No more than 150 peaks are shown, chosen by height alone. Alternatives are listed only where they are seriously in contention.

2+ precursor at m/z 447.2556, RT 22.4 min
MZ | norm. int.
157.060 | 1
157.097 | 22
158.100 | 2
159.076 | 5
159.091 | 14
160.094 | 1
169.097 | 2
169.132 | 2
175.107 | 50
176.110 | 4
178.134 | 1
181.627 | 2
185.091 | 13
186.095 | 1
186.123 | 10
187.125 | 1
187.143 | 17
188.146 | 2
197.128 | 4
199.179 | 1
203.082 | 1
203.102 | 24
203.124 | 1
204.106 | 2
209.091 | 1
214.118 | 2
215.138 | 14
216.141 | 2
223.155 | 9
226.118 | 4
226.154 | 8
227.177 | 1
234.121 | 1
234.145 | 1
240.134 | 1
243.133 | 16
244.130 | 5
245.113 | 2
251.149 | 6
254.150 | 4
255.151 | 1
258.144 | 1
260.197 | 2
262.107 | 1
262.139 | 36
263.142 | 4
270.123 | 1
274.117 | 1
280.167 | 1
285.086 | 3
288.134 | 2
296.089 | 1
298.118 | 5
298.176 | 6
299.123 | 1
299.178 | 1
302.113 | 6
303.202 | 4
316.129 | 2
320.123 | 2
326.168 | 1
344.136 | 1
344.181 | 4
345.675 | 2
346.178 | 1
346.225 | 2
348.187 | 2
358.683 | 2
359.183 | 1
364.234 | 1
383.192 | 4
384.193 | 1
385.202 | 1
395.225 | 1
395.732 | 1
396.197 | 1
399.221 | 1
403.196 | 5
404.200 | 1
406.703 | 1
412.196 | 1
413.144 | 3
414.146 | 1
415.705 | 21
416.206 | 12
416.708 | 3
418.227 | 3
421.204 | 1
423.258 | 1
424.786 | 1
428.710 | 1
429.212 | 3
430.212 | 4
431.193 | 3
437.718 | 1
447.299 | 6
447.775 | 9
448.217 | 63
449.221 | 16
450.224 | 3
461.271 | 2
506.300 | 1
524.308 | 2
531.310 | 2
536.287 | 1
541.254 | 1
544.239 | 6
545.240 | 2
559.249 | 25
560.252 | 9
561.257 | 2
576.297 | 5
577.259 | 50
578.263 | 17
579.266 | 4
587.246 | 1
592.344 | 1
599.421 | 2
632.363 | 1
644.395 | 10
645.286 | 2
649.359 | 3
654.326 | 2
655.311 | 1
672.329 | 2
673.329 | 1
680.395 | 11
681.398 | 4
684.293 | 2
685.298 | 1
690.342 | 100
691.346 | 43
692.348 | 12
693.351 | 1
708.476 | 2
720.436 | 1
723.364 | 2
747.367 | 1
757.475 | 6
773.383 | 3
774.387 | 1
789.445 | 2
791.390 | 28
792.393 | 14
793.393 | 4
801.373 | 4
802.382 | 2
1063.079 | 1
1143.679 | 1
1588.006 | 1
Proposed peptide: NVGVTYLK [90%]
Monoisotopic mass: 892.5018 Da
Precursor mass error: -5.8 ppm
Protein match: Intermembrane lipid transfer protein VPS13 (VPS13, Q07878)
Position in protein: 2383-2390
Assigned peaks: y6 = 680.395; a2 = 186.123; y6 iso1 = 681.398; y4 = 524.308; y2 = 260.197; b2 = 214.118; y3 = 423.258; a2 iso1 = 187.125; y4-18 = 506.300
Looks chimeric with: HIIIDGVK (2+), giving b2 = 251.149; y3 = 303.202; b3 = 364.234; y4 = 418.227; y5 = 531.310; b5 = 592.344; y6 = 644.395; y7 = 757.475

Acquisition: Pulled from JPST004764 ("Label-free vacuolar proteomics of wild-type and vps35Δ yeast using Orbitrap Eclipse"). Source species: Saccharomyces cerevisiae. The sample: strain: BY4741; material: isolated vacuoles; genotype: vps35 deletion; time: stationary phase. The digesting enzyme was trypsin. Mass spectrometer Orbitrap Eclipse, fragmentation HCD.